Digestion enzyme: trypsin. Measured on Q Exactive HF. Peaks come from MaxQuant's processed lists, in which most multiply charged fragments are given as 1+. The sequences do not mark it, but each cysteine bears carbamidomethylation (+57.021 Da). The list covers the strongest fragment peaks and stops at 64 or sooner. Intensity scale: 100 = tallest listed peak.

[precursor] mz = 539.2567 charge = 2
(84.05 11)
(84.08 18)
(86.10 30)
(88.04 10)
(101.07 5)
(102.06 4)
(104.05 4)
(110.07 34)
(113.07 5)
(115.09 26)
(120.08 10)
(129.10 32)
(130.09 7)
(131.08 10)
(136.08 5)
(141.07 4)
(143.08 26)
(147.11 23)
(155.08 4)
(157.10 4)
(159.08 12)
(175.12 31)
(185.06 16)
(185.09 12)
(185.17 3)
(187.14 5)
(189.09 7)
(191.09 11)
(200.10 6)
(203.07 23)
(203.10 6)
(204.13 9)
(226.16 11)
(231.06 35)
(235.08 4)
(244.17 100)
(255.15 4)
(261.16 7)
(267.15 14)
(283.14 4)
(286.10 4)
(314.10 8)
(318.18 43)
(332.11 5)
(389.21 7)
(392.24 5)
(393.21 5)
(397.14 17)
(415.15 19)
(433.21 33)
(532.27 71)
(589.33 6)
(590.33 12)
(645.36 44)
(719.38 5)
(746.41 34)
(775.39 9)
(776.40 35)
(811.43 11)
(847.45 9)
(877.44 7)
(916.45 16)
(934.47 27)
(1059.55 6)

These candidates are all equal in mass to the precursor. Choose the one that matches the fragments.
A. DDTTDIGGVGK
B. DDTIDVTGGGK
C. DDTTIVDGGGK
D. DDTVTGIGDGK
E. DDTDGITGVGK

DDTTIVDGGGK (C). Series b and y, matched ions: 7 for A, 8 for B, 11 for C, 6 for D and 6 for E.

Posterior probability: 99%
Peak assignments:
K-NH3 immonium 84.08
L/I immonium 86.10
a1 88.04
y1-H2O 129.10
y1-NH3 130.09
y1 147.11
a2 203.07
y2 204.13
b2 231.06
y3 261.16
b3-H2O 314.10
y4 318.18
b3 332.11
b4-H2O 415.15
y5 433.21
y6 532.27
y7 645.36
y8 746.41
y9 847.45